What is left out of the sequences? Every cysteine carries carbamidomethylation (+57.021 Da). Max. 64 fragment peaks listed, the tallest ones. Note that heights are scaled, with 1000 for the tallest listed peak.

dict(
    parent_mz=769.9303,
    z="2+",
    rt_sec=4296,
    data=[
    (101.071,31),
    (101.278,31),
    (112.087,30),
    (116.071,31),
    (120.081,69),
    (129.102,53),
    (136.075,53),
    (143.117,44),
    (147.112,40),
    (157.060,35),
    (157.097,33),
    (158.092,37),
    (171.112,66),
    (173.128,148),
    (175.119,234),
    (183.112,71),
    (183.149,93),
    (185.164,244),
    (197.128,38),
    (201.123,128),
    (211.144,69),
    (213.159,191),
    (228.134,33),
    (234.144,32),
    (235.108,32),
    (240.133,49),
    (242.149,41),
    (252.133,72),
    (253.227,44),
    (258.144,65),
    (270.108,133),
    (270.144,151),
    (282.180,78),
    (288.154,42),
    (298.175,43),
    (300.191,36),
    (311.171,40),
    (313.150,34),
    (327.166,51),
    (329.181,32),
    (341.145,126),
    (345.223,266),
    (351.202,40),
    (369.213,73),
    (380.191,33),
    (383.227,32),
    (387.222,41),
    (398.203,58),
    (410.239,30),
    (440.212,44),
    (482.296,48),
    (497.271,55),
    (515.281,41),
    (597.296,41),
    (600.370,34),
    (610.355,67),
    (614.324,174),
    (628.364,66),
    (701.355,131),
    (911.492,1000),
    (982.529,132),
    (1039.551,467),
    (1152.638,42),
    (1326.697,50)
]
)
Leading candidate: VLSSLGAPLSPGDAVR, near certain, 99%
Modified residues: none
Chemical formula: C67H115N19O22
Intensity explained: 82%
Protein match: DZF family protein (Bm7203, A0A4E9FG77)
Neutral mass: 1537.846 Da
Annotation:
  112.087 R-NH3 immonium
  143.117 internal-LG-CO
  158.092 y1-NH3
  171.112 internal-LG
  173.128 internal-LS-CO
  175.119 y1
  183.112 internal-LS-H2O
  183.149 internal-PL-CO
  185.164 a2
  201.123 internal-LS
  211.144 internal-PL
  213.159 b2
  240.133 internal-SLG-H2O
  242.149 internal-LGA
  258.144 internal-SLG
  270.108 internal-PGD
  270.144 internal-LSS-H2O
  282.180 b3-H2O
  288.154 internal-LSS
  298.175 internal-PLS
  300.191 b3
  329.181 internal-SLGA
  341.145 internal-PGDA
  345.223 y3
  369.213 b4-H2O
  387.222 b4
  440.212 internal-PGDAV
  482.296 b5-H2O
  597.296 y6-NH3
  600.370 a7
  610.355 b7-H2O
  614.324 y6
  628.364 b7
  701.355 y7
  911.492 y9
  982.529 y10
  1039.551 y11
  1152.638 y12
  1326.697 y14

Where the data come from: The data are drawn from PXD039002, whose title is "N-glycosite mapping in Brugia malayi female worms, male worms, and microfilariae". Sample species: Brugia malayi. Recorded for this sample: material: microfilariae; time: microfilariae; treatment: PNGase F deglycosylation in 18O water; extract: total tryptic peptides (no enrichment). Digestion enzyme: trypsin. Precursors were fragmented using HCD; instrument: Q Exactive.